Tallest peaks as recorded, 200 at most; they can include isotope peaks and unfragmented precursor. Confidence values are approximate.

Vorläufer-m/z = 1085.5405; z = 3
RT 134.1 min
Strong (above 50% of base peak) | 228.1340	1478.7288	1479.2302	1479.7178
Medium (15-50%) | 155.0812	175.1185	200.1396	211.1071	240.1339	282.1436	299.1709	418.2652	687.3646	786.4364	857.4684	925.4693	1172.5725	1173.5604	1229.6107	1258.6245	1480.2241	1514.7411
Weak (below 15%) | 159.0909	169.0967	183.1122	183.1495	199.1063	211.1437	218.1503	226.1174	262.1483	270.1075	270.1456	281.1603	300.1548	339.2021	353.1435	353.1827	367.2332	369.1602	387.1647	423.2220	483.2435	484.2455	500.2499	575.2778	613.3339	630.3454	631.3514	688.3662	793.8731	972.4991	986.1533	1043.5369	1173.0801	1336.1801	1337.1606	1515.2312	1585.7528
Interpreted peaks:
- y2+, 218.1503
- y4+, 418.2652
- y6+, 630.3454
- y7+, 687.3646
- y8+, 786.4364
- y9+, 857.4684
- y10+, 972.4991
- y11+, 1043.5369
- y14+, 1258.6245
- y24++, 1172.5725
- y27++, 1336.1801
- y30++, 1478.7288
- y30+++, 986.1533
- b2+, 228.1340
- b3+, 299.1709
- b2-NH3+, 211.1071
- b3-H2O+, 281.1603
- b3-NH3+, 282.1436
- a2+, 200.1396
- internal PG, 155.0812
- internal AP, 169.0967
- internal APG, 226.1174
- internal GPD, 270.1075
- internal LGE, 300.1548
- internal LAPG, 339.2021
- internal PGMTL, 500.2499
- internal PGMTLL, 613.3339
- y6+ isotope, 631.3514
- y7+ isotope, 688.3662
- y24++ isotope, 1173.0801
- y30++ isotope, 1479.2302
Candidates:
#1 NLAPGMTLLGELERESGDISGAADAVGPDTVAK | good, 90%
Mods: none
Elemental formula: C137H228N38O51S
Error: -4.3 ppm
Intensity explained: 66%
Residues whose order the peaks leave open: N1-L2, P4-M6, T7-L9, G10-I19, S20-A22, P28-D29, T30-V31, A32-K33

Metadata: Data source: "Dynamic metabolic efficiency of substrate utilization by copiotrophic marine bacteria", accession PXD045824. Species listed for the study: Alteromonas macleodii and Ruegeria pomeroyi DSS-3. Experimental condition: strain: DSS-3; material: cells; medium: acetate. The sample was digested using trypsin. Spectra were acquired on Orbitrap Fusion.